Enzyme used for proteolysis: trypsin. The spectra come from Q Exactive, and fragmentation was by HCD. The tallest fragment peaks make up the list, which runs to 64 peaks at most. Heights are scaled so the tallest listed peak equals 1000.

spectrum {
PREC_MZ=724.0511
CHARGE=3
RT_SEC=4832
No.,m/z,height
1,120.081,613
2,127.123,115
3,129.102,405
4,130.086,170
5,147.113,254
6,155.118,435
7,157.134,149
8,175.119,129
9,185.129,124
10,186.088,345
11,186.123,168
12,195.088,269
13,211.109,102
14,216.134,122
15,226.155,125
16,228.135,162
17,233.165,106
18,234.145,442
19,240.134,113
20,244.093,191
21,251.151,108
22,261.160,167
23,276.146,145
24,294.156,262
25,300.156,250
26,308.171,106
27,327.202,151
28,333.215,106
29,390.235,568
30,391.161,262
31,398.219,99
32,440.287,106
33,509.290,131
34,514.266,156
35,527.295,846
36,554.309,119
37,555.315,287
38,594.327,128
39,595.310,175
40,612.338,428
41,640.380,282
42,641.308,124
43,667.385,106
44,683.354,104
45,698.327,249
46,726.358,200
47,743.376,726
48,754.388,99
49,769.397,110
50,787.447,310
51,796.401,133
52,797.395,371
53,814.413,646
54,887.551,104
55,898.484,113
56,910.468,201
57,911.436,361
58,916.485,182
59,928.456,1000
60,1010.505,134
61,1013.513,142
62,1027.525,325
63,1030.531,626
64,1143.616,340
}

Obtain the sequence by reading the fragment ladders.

Precursor: m/z 724.0511; charge: 3+; neutral mass: 2169.131 Da.

y fragments, read from the C-terminus, starting with one water and one proton (19.018):
y1 147.113: +128.095 = K
y2 234.145: +87.032 = S
y3 333.215: +99.070 = V
y4 390.235: +57.020 = G
y5 527.295: +137.060 = H
y6 640.380: +113.085 = L/I
y7 787.447: +147.067 = F
y8 916.485: +129.038 = E
y9 1030.531: +114.046 = N
y10 1143.616: +113.085 = L/I
MH+ minus the last y ion: 1026.52 = an unread stretch

In the b series, reading runs from the N-terminus and begins at a proton (1.007):
b1 155.118: +154.111 = K with the terminal +26.02
b2 226.155: +71.037 = A
b3 327.202: +101.047 = T
b4 440.287: +113.085 = L/I
b5 555.315: +115.028 = D
b6 612.338: +57.023 = G
b7 743.376: +131.038 = M
b8 814.413: +71.037 = A
b9 928.456: +114.043 = N
b10 1027.525: +99.069 = V

The peptide assignment is (+26)-KATLDGMANVLNEFLHGVSK, for which the calculated mass is 2169.125 Da. The ladders do not distinguish L from I.

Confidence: probable, 90%
Assigned peaks: 120.081 imm F, 127.123 a1+, 129.102 y1-H2O+, 130.086 y1-NH3+, 147.113 y1+, 155.118 b1+, 186.088 int. AN, 195.088 int. HG, 216.134 y2-H2O+, 226.155 b2+, 228.135 int. LN, 233.165 int. FL-CO, 234.145 y2+, 244.093 int. NE, 251.151 int. LH, 261.160 int. FL, 294.156 int. HGV, 308.171 int. LHG, 327.202 b3+, 333.215 y3+, 390.235 y4+, 391.161 int. NEF, 398.219 int. FLH, 440.287 b4+, 514.266 b10++, 527.295 y5+, 555.315 b5+, 594.327 b6-H2O+, 595.310 b6-NH3+, 612.338 b6+, 640.380 y6+, 743.376 b7+, 787.447 y7+, 796.401 b8-H2O+, 814.413 b8+, 898.484 y8-H2O+, 910.468 b17-H2O++, 911.436 b9-NH3+, 916.485 y8+, 928.456 b9+, 1010.505 b10-NH3+, 1013.513 y9-NH3+, 1027.525 b10+, 1030.531 y9+, 1143.616 y10+